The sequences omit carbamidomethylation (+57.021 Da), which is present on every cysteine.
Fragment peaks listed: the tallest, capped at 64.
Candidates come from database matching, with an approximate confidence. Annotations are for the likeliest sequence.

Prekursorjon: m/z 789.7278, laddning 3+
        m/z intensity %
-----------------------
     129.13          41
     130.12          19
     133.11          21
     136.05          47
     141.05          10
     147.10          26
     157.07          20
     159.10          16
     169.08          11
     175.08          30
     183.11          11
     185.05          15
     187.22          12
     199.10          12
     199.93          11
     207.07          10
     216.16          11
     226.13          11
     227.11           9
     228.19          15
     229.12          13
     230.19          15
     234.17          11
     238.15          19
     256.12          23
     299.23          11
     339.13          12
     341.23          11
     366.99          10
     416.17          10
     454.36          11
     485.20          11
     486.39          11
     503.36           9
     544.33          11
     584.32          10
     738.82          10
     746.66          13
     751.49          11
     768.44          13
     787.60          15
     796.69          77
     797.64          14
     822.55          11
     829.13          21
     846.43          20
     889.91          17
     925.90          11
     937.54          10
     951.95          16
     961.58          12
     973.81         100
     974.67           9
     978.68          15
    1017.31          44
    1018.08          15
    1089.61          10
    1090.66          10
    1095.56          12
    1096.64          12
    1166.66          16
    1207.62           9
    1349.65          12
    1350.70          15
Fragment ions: 485.20 = y(4) | 768.44 = y(6) | 978.68 = y(8) | 1207.62 = y(10) | 796.69 = y(13)(2+) | 846.43 = y(14)(2+) | 889.91 = y(15)(2+) | 973.81 = y(17)(2+) | 1017.31 = y(18)(2+) | 751.49 = y(6)-17 | 1089.61 = y(9)-17 | 147.10 = a(2) | 157.07 = b(2)-18 or y(1)-18 | 175.08 = y(1) or b(2) | 961.58 = y(8)-17 or b(18)-18(2+) | 159.10 = imm(W)
Shortlist: {"SSCSPASVPTWTQPLPWGRPR": "firm"}
PTMs: only the fixed ones
Monoisotopic mass: 2366.1590 Da
Error: +1.1 ppm
Intensity explained: 39%
Backbone bonds with an ion: 9 of 20
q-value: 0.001
Source protein: Rhotekin (Rtkn, Q6V7V2)
Protein positions: 481-501
Organism: Rattus norvegicus
Neutral mass: 2366.162 Da

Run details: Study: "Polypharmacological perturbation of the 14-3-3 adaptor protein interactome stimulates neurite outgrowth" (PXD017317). The sample originates from Rattus norvegicus. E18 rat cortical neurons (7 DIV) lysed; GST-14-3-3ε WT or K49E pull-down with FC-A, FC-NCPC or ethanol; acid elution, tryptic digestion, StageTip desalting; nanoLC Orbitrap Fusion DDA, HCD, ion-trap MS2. Sample details: material: cortical neuron lysate; time: 7 days in vitro; extract: GST-14-3-3 epsilon pull-down. Digestion enzyme: trypsin. Instrument = Orbitrap Fusion. MS2 resolution: low (0.5 m/z tolerance).